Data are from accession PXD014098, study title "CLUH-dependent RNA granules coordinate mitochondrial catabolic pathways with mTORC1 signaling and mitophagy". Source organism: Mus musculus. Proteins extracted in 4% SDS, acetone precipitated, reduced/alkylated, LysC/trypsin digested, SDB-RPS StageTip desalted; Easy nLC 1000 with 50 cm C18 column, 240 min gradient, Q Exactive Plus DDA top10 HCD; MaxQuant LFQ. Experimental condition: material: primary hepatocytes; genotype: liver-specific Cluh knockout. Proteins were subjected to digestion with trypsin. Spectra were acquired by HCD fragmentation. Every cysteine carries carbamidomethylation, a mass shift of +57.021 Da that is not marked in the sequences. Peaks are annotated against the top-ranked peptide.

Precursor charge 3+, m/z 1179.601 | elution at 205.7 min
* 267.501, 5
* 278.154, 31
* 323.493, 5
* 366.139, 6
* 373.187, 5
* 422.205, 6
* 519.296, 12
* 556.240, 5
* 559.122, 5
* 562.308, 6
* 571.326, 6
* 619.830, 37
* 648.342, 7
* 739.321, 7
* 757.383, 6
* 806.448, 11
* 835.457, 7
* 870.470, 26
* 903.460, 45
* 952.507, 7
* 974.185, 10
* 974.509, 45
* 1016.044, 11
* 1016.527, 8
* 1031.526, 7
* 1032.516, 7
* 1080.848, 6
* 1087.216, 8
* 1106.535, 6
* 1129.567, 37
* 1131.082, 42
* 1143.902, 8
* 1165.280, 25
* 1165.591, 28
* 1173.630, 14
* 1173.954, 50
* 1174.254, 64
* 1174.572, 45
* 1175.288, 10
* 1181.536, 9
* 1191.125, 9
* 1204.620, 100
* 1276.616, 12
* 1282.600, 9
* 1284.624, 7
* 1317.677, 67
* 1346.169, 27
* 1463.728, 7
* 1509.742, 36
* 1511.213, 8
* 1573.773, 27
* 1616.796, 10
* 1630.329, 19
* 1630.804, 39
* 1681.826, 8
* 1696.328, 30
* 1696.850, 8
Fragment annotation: 278.15 y2 | 519.30 y4 | 648.34 y5 | 903.46 y8 | 1032.52 y9 | 1129.57 y10 | 1276.62 y11 | 373.19 b3 | 757.38 b7 | 870.47 b8 | 562.31 b10^2 | 619.83 b11^2 | 806.45 b14^2 | 1016.04 b18^2 | 1131.08 b20^2 | 1204.62 b21^2 | 1317.68 b23^2 | 1346.17 b24^2 | 1509.74 b27^2 | 1573.77 b28^2 | 1630.33 b29^2 | 1681.83 y30-H2O^2 | 556.24 b5-NH3
Ranked matches:
1) RSEEALALPRDFLLGAYQTEFPEGPTEQLMK | 0.99
Modifications: none
Monoisotopic mass: 3535.7657 Da
Explained intensity: 53%
Backbone bonds with an ion: 16 of 30
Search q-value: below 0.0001
Source protein: Bifunctional epoxide hydrolase 2 (Ephx2, P34914)
Observed mass: 3535.781 Da
Residues whose order the peaks leave open: R1-E3, E4-A7, P9-R10, F12-L14, G15-Q18, T19-E20, P25-T26, M30-K31